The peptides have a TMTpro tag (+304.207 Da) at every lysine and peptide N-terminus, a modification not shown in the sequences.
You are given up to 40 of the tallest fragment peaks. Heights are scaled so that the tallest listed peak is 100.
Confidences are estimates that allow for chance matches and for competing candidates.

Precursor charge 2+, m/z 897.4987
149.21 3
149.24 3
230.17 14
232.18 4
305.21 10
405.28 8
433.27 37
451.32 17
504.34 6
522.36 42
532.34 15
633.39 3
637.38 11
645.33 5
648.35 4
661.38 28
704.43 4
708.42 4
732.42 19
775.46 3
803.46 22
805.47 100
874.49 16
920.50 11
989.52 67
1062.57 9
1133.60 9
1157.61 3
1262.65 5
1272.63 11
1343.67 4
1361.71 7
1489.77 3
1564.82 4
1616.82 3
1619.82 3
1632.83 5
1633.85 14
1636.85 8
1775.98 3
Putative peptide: QVEAAADPADAK, almost certain
Modifications: only the fixed ones
Monoisotopic mass: 1792.9816 Da
Bonds covered: 11 of 11
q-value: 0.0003
Source protein: Myosin-binding protein H-like (Mybphl, Q5FW53)
Position in protein: 16-27
Measured neutral mass: 1792.983 Da
Order not shown by the fragments: none
Identified fragments: {"y_1": 451.32, "y_2": 522.36, "y_3": 637.38, "y_4": 708.42, "y_5": 805.47, "y_6": 920.50, "y_8": 1062.57, "y_9": 1133.60, "y_10": 1262.65, "y_11": 1361.71, "b_1": 433.27, "b_2": 532.34, "b_3": 661.38, "b_4": 732.42, "b_5": 803.46, "b_6": 874.49, "b_7": 989.52, "b_9": 1157.61, "b_10": 1272.63, "b_11": 1343.67, "a_1": 405.28, "a_2": 504.34, "a_3": 633.39, "a_4": 704.43, "a_5": 775.46, "tag ion": 305.21}

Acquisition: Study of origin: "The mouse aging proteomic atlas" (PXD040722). Species of origin: Mus musculus. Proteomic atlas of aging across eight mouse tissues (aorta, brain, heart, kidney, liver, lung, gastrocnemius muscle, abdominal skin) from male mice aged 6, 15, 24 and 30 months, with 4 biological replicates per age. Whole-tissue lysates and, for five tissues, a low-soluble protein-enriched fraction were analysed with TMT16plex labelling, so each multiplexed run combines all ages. Sample details: strain: C57BL/6J; genotype: wild type; mixed in run: ages 6, 15, 24 and 30 months. Proteolysis: trypsin. Source instrument: Orbitrap Fusion Lumos.